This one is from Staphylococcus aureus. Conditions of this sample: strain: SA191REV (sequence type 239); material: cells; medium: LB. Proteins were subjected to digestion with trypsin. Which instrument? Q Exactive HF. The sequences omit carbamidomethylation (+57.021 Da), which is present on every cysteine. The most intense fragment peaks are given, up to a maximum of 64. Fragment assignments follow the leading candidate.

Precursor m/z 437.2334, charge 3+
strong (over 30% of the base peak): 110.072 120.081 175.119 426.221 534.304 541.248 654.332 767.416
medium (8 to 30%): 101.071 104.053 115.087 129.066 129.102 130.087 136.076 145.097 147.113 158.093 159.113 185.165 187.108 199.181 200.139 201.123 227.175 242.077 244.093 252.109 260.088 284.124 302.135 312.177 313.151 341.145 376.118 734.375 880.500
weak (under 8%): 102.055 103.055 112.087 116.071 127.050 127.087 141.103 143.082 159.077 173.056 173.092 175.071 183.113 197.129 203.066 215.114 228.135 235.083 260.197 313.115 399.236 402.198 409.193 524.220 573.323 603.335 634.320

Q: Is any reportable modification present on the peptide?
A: No, nothing to report.

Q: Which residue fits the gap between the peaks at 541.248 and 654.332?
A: Gap: 113.084 | Match: leucine or isoleucine (L/I) | Residue mass: 113.084

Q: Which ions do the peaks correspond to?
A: 175.119 is y1 +R, 312.177 is y2 +H, 426.221 is y3 +N, 541.248 is y4 +D, 654.332 is y5 +I, 767.416 is y6 +L, 880.500 is y7 +I, 129.066 is b2 +AG, 244.093 is b3 +D, 158.093 is y1-17, 409.193 is y3-17, 524.220 is y4-17, 313.115 is b4-18, 101.071 is a2, 242.077 is internal GDS-18, 260.088 is internal GDS, 284.124 is internal DSV-18, 302.135 is internal DSV, 110.072 is imm(H), 112.087 is imm(R-17)

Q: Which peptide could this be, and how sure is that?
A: AGDSVILIDNHR (0.99)

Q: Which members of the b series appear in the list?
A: b2 and b3.